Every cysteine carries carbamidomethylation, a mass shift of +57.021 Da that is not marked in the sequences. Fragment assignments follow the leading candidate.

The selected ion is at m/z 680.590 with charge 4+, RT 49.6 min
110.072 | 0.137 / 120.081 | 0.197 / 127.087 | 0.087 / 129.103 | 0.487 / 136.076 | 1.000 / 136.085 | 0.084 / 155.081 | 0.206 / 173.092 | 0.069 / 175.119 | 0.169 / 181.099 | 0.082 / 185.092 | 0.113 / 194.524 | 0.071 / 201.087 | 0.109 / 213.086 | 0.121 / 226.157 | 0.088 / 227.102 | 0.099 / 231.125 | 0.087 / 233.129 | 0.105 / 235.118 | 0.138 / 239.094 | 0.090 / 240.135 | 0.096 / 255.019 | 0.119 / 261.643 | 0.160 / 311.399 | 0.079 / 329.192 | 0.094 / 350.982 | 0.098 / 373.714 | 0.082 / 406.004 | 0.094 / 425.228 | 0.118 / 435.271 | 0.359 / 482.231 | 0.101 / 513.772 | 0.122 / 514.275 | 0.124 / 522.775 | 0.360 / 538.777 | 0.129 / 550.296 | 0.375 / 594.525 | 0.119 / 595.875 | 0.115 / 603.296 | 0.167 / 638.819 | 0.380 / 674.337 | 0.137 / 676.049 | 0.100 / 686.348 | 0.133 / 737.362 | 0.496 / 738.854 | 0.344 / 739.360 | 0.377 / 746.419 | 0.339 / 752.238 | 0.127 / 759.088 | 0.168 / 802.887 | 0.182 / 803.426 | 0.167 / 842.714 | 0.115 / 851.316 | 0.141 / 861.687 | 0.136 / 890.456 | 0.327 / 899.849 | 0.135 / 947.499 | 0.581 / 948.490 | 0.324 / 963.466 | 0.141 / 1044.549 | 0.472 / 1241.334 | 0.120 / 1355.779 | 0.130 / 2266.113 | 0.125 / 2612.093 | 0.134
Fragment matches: 175.119 y1 +R; 435.271 y3 +LF; 550.296 y4 +D; 746.419 y6 +PV; 373.714 y6²⁺; 803.426 y7 +G; 890.456 y8 +S; 947.499 y9 +G; 1044.549 y10 +P; 522.775 y10²⁺; 737.362 b6; 963.466 b8 +PE; 482.231 b8²⁺; 538.777 b9²⁺ +L; 603.296 b10²⁺ +E; 638.819 b11²⁺ +A; 674.337 b12²⁺ +A; 738.854 b13²⁺ +E; 802.887 b15²⁺ +AG; 513.772 y10-H2O²⁺; 127.087 int(PG-CO); 155.081 int(PG); 173.092 int(EA-CO); 201.087 int(EA); 227.102 int(PE); 110.072 Imm-H; 120.081 Imm-F; 514.275 y10-H2O²⁺ iso1; 739.360 b13²⁺ iso1
Candidate: RHQN[+0.9840]SLPELEAAEAGAPGSGPVDLFR
Est. probability: 65%
Not ruled out: RHQ[+0.9840]NSLPELEAAEAGAPGSGPVDLFR (prob. 30%)
The peaks do not settle the modification site.
From protein: Leukocyte receptor cluster member 1 (LENG1, Q96BZ8)
Measured neutral mass: 2718.331 Da

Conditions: Sample organism: Homo sapiens. Precursor fragmentation: HCD.